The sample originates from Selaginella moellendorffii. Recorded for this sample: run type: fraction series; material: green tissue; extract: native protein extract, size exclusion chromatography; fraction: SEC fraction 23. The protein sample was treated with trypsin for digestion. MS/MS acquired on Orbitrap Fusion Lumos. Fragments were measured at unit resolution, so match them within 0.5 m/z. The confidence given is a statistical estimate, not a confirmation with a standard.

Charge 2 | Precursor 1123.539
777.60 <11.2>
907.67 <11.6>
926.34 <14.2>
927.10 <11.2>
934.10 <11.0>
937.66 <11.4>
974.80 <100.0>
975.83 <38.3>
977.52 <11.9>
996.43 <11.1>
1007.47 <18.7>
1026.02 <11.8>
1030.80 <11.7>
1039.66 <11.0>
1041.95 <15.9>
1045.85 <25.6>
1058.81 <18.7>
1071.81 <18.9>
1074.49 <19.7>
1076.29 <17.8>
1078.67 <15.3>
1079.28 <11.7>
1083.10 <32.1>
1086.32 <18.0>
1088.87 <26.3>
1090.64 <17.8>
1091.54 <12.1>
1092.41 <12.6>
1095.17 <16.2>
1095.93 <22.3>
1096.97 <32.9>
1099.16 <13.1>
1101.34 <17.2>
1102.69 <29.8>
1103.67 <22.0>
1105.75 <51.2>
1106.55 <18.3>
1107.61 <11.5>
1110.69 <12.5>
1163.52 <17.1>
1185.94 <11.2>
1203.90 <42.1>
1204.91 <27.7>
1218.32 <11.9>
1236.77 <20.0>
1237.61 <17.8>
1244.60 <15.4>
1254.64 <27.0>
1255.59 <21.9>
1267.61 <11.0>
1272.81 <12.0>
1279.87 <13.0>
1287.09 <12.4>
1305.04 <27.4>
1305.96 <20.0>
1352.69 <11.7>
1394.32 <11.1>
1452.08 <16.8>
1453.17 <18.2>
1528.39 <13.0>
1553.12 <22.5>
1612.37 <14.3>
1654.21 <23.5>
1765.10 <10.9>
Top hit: GNYEETTM(ox)TGTAPLFAAQVTK
Match probability: 90%
Mods: oxidation on M8; Calculated monoisotopic mass: 2245.0573 Da; Intensity explained: 36%; Backbone bonds with an ion: 7 of 20; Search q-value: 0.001; Measured neutral mass: 2245.063 Da
Peak identities:
777.60 <11.2> ?
907.67 <11.6> ?
926.34 <14.2> ?
927.10 <11.2> ?
934.10 <11.0> ?
937.66 <11.4> ?
974.80 <100.0> y9
975.83 <38.3> y9 13C
977.52 <11.9> ?
996.43 <11.1> ?
1007.47 <18.7> ?
1026.02 <11.8> ?
1030.80 <11.7> ?
1039.66 <11.0> ?
1041.95 <15.9> ?
1045.85 <25.6> y10
1058.81 <18.7> ?
1071.81 <18.9> ?
1074.49 <19.7> ?
1076.29 <17.8> ?
1078.67 <15.3> ?
1079.28 <11.7> ?
1083.10 <32.1> ?
1086.32 <18.0> ?
1088.87 <26.3> ?
1090.64 <17.8> ?
1091.54 <12.1> ?
1092.41 <12.6> ?
1095.17 <16.2> ?
1095.93 <22.3> ?
1096.97 <32.9> ?
1099.16 <13.1> ?
1101.34 <17.2> ?
1102.69 <29.8> ?
1103.67 <22.0> ?
1105.75 <51.2> ?
1106.55 <18.3> ?
1107.61 <11.5> ?
1110.69 <12.5> ?
1163.52 <17.1> ?
1185.94 <11.2> y12-H2O
1203.90 <42.1> y12
1204.91 <27.7> y12 13C
1218.32 <11.9> ?
1236.77 <20.0> ?
1237.61 <17.8> ?
1244.60 <15.4> ?
1254.64 <27.0> b12-H2O
1255.59 <21.9> b12-H2O 13C
1267.61 <11.0> ?
1272.81 <12.0> b12
1279.87 <13.0> ?
1287.09 <12.4> ?
1305.04 <27.4> y13
1305.96 <20.0> y13 13C
1352.69 <11.7> ?
1394.32 <11.1> ?
1452.08 <16.8> y14
1453.17 <18.2> y14 13C
1528.39 <13.0> ?
1553.12 <22.5> y15
1612.37 <14.3> ?
1654.21 <23.5> y16
1765.10 <10.9> y17-H2O